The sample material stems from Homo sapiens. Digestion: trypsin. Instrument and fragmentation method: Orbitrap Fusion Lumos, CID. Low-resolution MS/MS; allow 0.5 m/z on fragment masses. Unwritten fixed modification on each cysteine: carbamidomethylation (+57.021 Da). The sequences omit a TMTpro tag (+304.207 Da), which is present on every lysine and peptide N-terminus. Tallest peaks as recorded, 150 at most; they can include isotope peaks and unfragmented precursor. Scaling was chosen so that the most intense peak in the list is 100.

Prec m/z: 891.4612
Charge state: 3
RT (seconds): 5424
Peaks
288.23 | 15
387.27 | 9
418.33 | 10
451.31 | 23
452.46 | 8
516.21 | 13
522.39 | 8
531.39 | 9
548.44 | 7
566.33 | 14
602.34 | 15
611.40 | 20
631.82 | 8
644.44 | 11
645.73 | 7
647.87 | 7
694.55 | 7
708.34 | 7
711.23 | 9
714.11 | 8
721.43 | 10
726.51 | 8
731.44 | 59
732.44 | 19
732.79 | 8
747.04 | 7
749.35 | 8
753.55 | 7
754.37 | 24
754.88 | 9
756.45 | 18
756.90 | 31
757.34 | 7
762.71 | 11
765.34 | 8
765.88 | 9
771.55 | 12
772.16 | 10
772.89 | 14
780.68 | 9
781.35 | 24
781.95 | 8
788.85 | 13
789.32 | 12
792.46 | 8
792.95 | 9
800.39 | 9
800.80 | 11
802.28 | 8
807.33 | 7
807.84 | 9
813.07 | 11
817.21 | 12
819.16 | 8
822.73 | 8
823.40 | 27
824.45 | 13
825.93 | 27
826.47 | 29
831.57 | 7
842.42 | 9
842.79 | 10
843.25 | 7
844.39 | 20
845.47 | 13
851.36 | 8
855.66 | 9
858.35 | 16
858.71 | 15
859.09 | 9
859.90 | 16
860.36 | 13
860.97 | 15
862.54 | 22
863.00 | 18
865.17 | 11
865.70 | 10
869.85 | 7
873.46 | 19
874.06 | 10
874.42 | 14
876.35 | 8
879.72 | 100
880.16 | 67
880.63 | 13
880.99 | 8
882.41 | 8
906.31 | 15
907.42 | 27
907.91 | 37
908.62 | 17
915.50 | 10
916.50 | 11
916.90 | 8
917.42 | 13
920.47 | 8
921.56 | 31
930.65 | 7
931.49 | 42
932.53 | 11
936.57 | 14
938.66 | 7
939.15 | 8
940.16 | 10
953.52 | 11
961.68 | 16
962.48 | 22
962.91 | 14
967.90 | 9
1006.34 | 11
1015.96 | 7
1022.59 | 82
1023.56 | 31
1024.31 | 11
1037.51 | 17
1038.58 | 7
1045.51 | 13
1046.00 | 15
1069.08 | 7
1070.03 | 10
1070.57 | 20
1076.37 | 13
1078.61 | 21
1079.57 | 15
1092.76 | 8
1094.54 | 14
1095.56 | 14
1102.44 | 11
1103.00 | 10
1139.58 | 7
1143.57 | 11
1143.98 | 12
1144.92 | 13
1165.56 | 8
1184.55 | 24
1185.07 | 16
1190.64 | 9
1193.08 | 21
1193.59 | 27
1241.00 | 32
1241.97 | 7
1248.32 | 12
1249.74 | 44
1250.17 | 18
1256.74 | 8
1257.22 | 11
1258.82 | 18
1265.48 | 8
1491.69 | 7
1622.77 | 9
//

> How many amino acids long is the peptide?
Residues: 21.

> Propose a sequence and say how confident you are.
LIAYQEPADDSSFSLSQEVLR 0.99

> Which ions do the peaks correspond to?
  288.23 y2+
  387.27 y3+
  418.33 b1+
  516.21 y4+
  531.39 b2+
  602.34 b3+
  644.44 y5+
  731.44 y6+
  732.44 y6+ M+1
  754.37 b11++
  825.93 y15++
  844.39 y7+
  845.47 y7+ M+1
  931.49 y8+
  932.53 y8+ M+1
  1022.59 b6+
  1023.56 b6+ M+1
  1078.61 y9+
  1079.57 y9+ M+1
  1143.57 b18++
  1165.56 y10+
  1190.64 b8+
  1193.08 b19++
  1249.74 b20++